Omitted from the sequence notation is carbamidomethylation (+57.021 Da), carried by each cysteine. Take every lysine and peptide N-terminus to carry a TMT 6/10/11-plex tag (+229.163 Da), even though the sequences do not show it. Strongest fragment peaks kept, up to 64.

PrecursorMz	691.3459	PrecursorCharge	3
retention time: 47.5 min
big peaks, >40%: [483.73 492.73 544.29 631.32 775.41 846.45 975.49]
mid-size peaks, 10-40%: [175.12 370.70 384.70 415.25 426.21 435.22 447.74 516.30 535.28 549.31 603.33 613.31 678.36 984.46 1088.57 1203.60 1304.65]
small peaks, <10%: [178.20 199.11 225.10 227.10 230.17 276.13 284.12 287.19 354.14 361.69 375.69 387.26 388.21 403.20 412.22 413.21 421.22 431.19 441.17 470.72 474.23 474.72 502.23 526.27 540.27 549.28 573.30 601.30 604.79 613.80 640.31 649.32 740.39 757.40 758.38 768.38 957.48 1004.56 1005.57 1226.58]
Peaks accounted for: 175.12 -> y1 +R | 549.31 -> y5 | 678.36 -> y6 +E | 775.41 -> y7 +P | 388.21 -> y7^2 | 846.45 -> y8 +A | 975.49 -> y9 +E | 1088.57 -> y10 +I | 1203.60 -> y11 +D | 1304.65 -> y12 +T | 287.19 -> b1 +G | 415.25 -> b2 +Q | 544.29 -> b3 +E | 631.32 -> b4 +S | 768.38 -> b5 +H | 384.70 -> b5^2 | 435.22 -> b6^2 +T | 984.46 -> b7 +D | 492.73 -> b7^2 | 549.28 -> b8^2 +I | 1226.58 -> b9 +E | 613.80 -> b9^2 | 649.32 -> b10^2 +A | 757.40 -> y7-18 | 758.38 -> y7-17 | 957.48 -> y9-18 | 613.31 -> b4-18 | 375.69 -> b5-18^2 | 426.21 -> b6-18^2 | 483.73 -> b7-18^2 | 540.27 -> b8-18^2 | 604.79 -> b9-18^2 | 640.31 -> b10-18^2 | 387.26 -> a2 | 516.30 -> a3 | 603.33 -> a4 | 740.39 -> a5 | 199.11 -> PE-28 internal | 225.10 -> SH internal | 227.10 -> PE internal | 276.13 -> GFA internal | 284.12 -> PEG internal | 354.14 -> ESH internal | 431.19 -> PEGF internal | 441.17 -> SHTD internal | 502.23 -> PEGFA internal | 601.30 -> PEGFAV internal | 230.17 -> cleaved tag
Possible peptides:
1. GQESHTDIEAPEGFAVR (0.99)
PTMs: only the fixed ones
Molecular formula: C86[13C]4H139N24[15N]O31
Calculated mass: 2071.0173 Da
Share of listed intensity explained: 87%
Protein: Complement C1r subcomponent-like protein (C1rl, Q3UZ09)
Location: 67-83
Taxon: Mus musculus

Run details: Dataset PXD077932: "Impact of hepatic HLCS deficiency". The sample analysed here came from Mus musculus. Experimental condition: run type: fraction series; material: liver; genotype: Hlcs floxed; time: 24 h fasted; tmt mix: eGFP-injected control and iCre-injected Hlcs liver knockout; fraction: 8. Digestion enzyme: trypsin. Fragmentation by HCD; spectra measured on Orbitrap Fusion Lumos.